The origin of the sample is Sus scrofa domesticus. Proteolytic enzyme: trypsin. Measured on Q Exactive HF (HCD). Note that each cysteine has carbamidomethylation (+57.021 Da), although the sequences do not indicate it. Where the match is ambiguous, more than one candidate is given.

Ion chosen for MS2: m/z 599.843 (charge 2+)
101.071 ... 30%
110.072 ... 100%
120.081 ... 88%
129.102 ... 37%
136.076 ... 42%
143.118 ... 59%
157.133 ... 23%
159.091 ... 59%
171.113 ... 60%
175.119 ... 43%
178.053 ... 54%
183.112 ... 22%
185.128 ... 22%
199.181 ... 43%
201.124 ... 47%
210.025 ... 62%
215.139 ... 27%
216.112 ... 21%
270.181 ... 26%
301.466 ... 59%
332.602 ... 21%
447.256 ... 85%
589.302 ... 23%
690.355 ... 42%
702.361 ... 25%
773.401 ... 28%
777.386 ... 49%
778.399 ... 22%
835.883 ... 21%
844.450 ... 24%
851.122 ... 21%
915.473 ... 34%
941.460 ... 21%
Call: AVLAAAILDADR [very strong]
Formula: C52H91N15O17 | Monoisotopic mass: 1197.6717 Da | Bonds covered: 6 of 11 | Neutral mass: 1197.671 Da
Fragment assignments:
101.071 ... 30% <unassigned>
110.072 ... 100% <unassigned>
120.081 ... 88% <unassigned>
129.102 ... 37% <unassigned>
136.076 ... 42% <unassigned>
143.118 ... 59% <a2>
157.133 ... 23% <unassigned>
159.091 ... 59% <unassigned>
171.113 ... 60% <b2>
175.119 ... 43% <y1>
178.053 ... 54% <unassigned>
183.112 ... 22% <unassigned>
185.128 ... 22% <unassigned>
199.181 ... 43% <unassigned>
201.124 ... 47% <unassigned>
210.025 ... 62% <unassigned>
215.139 ... 27% <unassigned>
216.112 ... 21% <unassigned>
270.181 ... 26% <unassigned>
301.466 ... 59% <unassigned>
332.602 ... 21% <unassigned>
447.256 ... 85% <unassigned>
589.302 ... 23% <y5>
690.355 ... 42% <unassigned>
702.361 ... 25% <unassigned>
773.401 ... 28% <y7>
777.386 ... 49% <unassigned>
778.399 ... 22% <unassigned>
835.883 ... 21% <unassigned>
844.450 ... 24% <y8>
851.122 ... 21% <unassigned>
915.473 ... 34% <y9>
941.460 ... 21% <unassigned>